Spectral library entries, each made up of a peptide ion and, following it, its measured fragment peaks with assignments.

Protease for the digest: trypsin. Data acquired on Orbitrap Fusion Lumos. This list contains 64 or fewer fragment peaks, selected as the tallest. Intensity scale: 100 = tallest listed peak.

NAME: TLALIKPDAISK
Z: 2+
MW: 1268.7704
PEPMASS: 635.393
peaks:
1055.643,100 = y10
187.144,84 = a2
630.345,83 = y6
286.175,76 = b3
758.440,59 = y7
215.139,55 = b2
871.524,53 = y8
984.609,37 = y9
234.145,36 = y2
399.260,34 = b4
129.102,32 = y1-H2O
120.081,23
659.364,21
525.302,21
147.113,16 = y1
772.446,16
418.265,15 = y4
397.207,12 = internal-PDAI
219.149,11
588.329,11
371.265,11 = a4
612.336,10 = y6-H2O
284.124,10 = internal-PDA
923.556,10 = b9
1024.492,9
185.128,9 = internal-LA
1168.730,9 = y11
130.086,9 = y1-NH3
822.510,8
512.341,8 = b5
157.133,8 = internal-LA-CO
638.386,8
740.430,8 = y7-H2O
902.495,7
216.135,7 = y2-H2O
1036.636,7 = b10
242.186,6 = internal-IK
369.215,6
412.218,6 = internal-KPDA
298.214,5 = internal-LAL
553.299,5
381.251,5 = b4-H2O
853.515,4 = y8-H2O
199.180,4
459.293,4
854.481,4
1251.770,4
379.723,4 = y7²⁺
852.509,4
901.494,4
709.424,4
484.241,3 = internal-PDAIS
570.325,3
855.472,3
268.165,3 = b3-H2O
101.070,3
494.335,3 = b5-H2O
484.352,3 = a5
102.055,3
909.531,3
866.432,3
737.382,2
143.117,2
683.409,2
ID confidence: secure